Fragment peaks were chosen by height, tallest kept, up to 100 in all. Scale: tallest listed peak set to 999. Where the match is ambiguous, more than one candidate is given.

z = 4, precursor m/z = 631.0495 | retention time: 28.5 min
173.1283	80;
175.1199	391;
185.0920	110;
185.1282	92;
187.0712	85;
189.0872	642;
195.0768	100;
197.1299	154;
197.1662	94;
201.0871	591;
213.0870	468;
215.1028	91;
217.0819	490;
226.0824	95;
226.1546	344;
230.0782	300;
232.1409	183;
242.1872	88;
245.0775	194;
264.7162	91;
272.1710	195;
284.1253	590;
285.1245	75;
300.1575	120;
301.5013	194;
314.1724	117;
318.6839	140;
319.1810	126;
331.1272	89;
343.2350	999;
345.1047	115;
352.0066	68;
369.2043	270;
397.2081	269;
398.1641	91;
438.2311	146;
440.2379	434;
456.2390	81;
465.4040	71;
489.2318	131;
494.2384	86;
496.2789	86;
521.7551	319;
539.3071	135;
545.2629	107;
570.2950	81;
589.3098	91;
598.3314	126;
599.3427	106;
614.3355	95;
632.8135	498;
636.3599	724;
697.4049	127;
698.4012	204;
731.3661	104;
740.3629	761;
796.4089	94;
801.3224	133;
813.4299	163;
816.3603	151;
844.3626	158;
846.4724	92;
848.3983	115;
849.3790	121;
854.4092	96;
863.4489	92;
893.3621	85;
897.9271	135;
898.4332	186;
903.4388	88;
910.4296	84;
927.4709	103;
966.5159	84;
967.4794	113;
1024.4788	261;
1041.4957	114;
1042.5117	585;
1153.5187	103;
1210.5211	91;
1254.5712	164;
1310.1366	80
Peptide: SENPDAIVTDPKTEGGGGC[+57.0215]PVAHGR (near certain, 99%)
PTMs: carbamidomethylation on C19
Formula: C103H165N33O39S
Intensity explained: 41%
Observed mass: 2520.169 Da
Matched peaks: 175.1199 y1 | 189.0872 a2 | 217.0819 b2 | 232.1409 y2 | 284.1253 PDA internal | 300.1575 DAI internal | 318.6839 y6 2+ | 331.1272 b3 | 369.2043 y3 | 397.2081 PDAI internal | 440.2379 y4 | 496.2789 PDAIV internal | 539.3071 y5 | 570.2950 PKTEGG internal | 636.3599 y6 | 731.3661 y15-H2O 2+ | 740.3629 y15 2+ | 848.3983 y17 2+ | 854.4092 b18-H2O 2+ | 897.9271 y18 2+ | 898.4332 y18 2+ iso1 | 910.4296 y9 | 1024.4788 y11 | 1153.5187 y12 | 1254.5712 y13

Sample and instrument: The material is from Streptomyces peucetius subsp. caesius. Cleaved with trypsin. Mass spectrometer Q Exactive HF, fragmentation HCD.